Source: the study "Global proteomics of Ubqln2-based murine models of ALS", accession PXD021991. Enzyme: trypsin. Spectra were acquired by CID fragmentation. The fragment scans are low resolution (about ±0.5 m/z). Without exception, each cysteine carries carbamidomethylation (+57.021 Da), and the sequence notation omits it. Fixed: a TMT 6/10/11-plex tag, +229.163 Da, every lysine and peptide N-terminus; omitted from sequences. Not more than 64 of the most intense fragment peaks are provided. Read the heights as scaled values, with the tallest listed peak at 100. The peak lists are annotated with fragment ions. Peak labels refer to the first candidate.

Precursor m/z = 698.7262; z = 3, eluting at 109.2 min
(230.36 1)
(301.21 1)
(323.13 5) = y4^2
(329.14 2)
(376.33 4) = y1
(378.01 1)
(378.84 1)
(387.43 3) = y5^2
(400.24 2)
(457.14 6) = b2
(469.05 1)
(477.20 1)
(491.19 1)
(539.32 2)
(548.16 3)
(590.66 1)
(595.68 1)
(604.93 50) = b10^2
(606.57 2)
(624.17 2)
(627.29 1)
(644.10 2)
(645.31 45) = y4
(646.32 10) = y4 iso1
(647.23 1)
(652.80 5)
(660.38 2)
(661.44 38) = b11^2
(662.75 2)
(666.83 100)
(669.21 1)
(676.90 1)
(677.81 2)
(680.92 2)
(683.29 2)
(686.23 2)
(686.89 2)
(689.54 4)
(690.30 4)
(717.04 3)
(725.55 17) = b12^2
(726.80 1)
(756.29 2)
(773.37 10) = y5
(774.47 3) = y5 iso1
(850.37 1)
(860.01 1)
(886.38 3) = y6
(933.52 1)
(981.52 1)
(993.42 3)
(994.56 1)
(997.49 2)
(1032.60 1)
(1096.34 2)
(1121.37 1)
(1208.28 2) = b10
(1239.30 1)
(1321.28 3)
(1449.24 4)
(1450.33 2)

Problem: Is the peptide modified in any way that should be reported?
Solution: No modification to report.

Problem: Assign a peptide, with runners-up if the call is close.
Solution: VQPDGPASNLLQPGDK
Estimated confidence: high, 99%